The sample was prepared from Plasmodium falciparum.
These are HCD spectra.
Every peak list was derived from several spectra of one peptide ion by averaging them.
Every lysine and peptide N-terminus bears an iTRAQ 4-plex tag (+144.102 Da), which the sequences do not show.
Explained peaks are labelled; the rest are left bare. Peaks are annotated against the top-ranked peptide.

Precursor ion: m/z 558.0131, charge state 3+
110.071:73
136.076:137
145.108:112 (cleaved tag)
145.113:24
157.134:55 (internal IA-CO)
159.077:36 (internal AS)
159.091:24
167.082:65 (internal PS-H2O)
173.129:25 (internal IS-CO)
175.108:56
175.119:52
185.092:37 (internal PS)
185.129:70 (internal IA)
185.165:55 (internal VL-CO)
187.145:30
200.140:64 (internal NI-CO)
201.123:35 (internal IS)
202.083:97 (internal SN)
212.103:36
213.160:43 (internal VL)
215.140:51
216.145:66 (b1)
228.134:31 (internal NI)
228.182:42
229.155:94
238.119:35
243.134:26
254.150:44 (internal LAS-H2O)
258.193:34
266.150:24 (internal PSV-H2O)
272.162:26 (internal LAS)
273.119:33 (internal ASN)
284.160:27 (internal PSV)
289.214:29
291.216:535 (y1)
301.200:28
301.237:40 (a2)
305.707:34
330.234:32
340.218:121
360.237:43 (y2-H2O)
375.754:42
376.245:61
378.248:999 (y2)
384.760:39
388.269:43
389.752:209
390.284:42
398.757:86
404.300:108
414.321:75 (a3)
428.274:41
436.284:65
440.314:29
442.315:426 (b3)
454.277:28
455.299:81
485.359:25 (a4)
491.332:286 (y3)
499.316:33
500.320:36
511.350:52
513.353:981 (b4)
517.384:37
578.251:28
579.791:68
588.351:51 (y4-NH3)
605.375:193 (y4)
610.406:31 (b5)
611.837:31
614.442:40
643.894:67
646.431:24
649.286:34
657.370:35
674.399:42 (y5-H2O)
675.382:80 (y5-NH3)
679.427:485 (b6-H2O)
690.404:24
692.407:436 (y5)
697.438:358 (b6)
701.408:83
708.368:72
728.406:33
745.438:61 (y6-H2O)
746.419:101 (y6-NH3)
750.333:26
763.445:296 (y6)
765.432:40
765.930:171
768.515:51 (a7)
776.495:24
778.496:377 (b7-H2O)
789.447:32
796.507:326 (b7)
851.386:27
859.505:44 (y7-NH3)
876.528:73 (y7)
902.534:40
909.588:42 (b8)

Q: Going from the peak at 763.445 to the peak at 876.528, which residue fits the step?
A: The spacing comes out at 113.083. That corresponds to leucine or isoleucine (L/I), residue mass 113.084.

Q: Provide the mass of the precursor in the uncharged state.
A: 1671.017 Da, from (m/z − 1.00728) × 3.

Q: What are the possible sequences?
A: {"AIIAPSVLASNISK": 0.99}

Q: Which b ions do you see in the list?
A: b1, b3, b4, b5, b6, b7 and b8.

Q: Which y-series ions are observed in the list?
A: y1, y2, y3, y4, y5, y6 and y7.

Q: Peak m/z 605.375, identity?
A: The signal at m/z 605.375 corresponds to y4, namely the last 4 residues (NISK), charge 1+.